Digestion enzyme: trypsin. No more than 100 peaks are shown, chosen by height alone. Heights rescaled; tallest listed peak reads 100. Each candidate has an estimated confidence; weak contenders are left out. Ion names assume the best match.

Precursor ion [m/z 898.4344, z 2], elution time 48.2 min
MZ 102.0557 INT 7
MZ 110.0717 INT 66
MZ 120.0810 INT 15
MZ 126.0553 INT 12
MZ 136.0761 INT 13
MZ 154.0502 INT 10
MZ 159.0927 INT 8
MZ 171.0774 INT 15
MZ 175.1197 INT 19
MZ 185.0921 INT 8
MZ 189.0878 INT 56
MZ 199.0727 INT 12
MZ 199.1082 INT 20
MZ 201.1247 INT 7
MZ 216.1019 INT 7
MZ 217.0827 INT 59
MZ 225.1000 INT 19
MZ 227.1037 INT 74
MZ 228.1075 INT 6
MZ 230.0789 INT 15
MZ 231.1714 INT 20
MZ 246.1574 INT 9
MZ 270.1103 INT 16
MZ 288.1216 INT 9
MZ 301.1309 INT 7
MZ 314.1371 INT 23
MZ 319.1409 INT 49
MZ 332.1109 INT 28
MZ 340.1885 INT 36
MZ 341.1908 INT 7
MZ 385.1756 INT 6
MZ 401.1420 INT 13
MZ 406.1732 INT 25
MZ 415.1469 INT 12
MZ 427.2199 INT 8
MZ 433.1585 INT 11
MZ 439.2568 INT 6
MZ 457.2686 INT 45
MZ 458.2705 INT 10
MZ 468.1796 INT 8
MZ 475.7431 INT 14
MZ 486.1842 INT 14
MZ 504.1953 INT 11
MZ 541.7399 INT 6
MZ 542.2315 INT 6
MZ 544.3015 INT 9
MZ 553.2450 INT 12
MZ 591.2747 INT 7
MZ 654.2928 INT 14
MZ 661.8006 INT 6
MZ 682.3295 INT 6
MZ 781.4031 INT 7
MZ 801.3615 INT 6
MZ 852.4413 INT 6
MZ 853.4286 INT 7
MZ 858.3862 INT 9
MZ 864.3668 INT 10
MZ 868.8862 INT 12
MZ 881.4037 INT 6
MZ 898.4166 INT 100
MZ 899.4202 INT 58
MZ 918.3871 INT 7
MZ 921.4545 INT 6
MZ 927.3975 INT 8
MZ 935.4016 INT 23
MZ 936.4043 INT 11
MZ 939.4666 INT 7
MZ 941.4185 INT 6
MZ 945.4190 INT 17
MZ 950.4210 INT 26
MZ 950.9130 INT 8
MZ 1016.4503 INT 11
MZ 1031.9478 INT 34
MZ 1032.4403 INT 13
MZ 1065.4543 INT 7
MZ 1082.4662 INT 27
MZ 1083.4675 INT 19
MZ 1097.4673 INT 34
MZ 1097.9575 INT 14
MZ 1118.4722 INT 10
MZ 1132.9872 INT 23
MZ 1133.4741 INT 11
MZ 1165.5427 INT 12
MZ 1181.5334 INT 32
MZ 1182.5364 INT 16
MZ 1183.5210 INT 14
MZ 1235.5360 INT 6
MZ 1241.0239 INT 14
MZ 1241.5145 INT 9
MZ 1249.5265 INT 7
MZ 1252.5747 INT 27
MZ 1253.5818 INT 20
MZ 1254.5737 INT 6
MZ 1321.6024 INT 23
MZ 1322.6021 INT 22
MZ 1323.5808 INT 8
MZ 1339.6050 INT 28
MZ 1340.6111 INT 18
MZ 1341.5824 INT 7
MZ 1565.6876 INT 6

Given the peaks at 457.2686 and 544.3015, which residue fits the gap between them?
The separation is 87.0329, consistent with serine (S) at residue mass 87.0320.

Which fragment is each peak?
110.0717 is imm H, 457.2686 is y4, 340.1885 is int PEL, 1181.5334 is b11, 1339.6050 is b13, 1082.4662 is b10, 1252.5747 is b12, 314.1371 is int SPE, 935.4016 is b9, 1321.6024 is b13-H2O, 1322.6021 is b13-H2O iso1, 1253.5818 is b12 iso1, 231.1714 is y2, 1083.4675 is b10 iso1, 1340.6111 is b13 iso1, 1182.5364 is b11 iso1, 230.0789 is b2, 120.0810 is imm F, 401.1420 is b4, 936.4043 is b9 iso1, 864.3668 is b8, 458.2705 is y4 iso1, 544.3015 is y5, 427.2199 is int SPEL, 102.0557 is imm E, 591.2747 is b11++, 918.3871 is b9-NH3, 1065.4543 is b10-NH3, 341.1908 is int PEL iso1, 439.2568 is y4-H2O, 1235.5360 is b12-NH3, 1565.6876 is b15, 661.8006 is b13-NH3++, 682.3295 is int PQTHAF, 385.1756 is int ASPE, 541.7399 is b10++

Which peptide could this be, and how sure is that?
- NDGNPQTHAFVASPELV - high, 99%

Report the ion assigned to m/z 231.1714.
It is y2 at m/z 231.1714: the last 2 residues (LV), charge 1+.

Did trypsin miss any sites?
Zero missed sites.